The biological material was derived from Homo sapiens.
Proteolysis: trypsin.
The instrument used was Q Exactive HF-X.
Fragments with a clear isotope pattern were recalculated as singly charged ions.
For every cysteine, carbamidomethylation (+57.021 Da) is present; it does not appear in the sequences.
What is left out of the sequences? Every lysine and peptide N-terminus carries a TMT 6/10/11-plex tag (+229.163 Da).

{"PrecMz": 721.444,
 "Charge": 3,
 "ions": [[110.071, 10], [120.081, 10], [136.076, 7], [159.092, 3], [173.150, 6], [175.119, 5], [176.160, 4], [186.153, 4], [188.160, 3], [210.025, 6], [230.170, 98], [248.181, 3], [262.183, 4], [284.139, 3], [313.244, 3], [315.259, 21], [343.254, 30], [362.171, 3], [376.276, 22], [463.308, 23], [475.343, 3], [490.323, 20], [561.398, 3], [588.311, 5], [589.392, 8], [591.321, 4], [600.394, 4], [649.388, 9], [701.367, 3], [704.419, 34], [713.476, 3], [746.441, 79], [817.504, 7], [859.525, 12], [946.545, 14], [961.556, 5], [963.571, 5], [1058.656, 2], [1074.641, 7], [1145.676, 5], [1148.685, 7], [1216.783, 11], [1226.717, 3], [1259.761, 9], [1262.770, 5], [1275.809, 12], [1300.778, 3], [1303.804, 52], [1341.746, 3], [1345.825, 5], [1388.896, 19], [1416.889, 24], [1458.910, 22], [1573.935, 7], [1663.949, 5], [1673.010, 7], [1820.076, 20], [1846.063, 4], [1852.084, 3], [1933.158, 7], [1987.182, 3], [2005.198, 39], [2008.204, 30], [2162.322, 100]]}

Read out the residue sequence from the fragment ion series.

Since the precursor at m/z 721.444 has charge 3+, its neutral mass is 2161.310 Da.

From a start of water plus a proton (19.018), the y ions read from the C-terminal end:
y1 376.276: +357.258 = K(+229.16)
y2 463.308: +87.032 = S
y3 649.388: +186.080 = W
y4 746.441: +97.053 = P
y5 859.525: +113.084 = L/I
y6 1216.783: +357.258 = K(+229.16)
y7 1345.825: +129.042 = E
y8 1458.910: +113.085 = L/I
y9 1573.935: +115.025 = D
y10 1673.010: +99.075 = V
y11 1820.076: +147.066 = F
Whole peptide (MH+) minus the last y ion: 342.24 = L/I with the terminal +229.16

For the b series, read from the N-terminus and start from a proton (1.007):
b1 343.254: +342.247 = L/I with the terminal +229.16
b2 490.323: +147.069 = F
b3 589.392: +99.069 = V
b4 704.419: +115.027 = D
b5 817.504: +113.085 = L/I
b6 946.545: +129.041 = E
b7 1303.804: +357.259 = K(+229.16)
b8 1416.889: +113.085 = L/I

The peptide matched here is IFVDIEKLPWSK; its mass is calculated as 2161.312 Da. The masses do not tell L from I, so that choice is not read from the ladders.

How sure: 0.99
Marked peaks: 376.276 (y(1) +K), 463.308 (y(2) +S), 649.388 (y(3) +W), 746.441 (y(4) +P), 859.525 (y(5) +L), 1216.783 (y(6) +K), 1345.825 (y(7) +E), 1458.910 (y(8) +I), 1573.935 (y(9) +D), 1673.010 (y(10) +V), 1820.076 (y(11) +F), 343.254 (b(1) +I), 490.323 (b(2) +F), 589.392 (b(3) +V), 704.419 (b(4) +D), 817.504 (b(5) +I), 946.545 (b(6) +E), 1303.804 (b(7) +K), 1416.889 (b(8) +L), 315.259 (a(1)), 561.398 (a(3)), 1275.809 (a(7)), 1388.896 (a(8)), 2162.322 (parent), 284.139 (internal-PW), 362.171 (internal-FVD), 600.394 (internal-IEK), 713.476 (internal-IEKL), 120.081 (immonium F), 159.092 (immonium W), 230.170 (whole tag)